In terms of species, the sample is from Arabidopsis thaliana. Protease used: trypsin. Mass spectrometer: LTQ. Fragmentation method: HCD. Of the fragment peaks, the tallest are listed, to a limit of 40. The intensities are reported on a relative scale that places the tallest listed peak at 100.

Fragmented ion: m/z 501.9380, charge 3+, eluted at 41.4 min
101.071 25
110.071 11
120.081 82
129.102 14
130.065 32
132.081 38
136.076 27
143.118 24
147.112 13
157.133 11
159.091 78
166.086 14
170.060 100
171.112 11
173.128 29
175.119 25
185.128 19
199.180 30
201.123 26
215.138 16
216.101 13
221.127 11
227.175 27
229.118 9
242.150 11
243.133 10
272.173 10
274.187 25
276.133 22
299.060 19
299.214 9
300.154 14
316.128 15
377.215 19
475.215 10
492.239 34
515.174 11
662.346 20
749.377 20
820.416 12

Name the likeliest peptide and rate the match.
VTALDLAASGIDTTR (confidence 0.99)

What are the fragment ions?
m/z 492.239: y(4)
m/z 173.128: a(2)
m/z 201.123: b(2)
m/z 175.119: y(1)
m/z 749.377: y(7)
m/z 662.346: y(6)
m/z 377.215: y(3)
m/z 300.154: internal-ALD
m/z 820.416: y(8)
m/z 475.215: y(4)-NH3

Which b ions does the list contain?
b2.

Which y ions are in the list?
y1, y3, y4, y6, y7 and y8.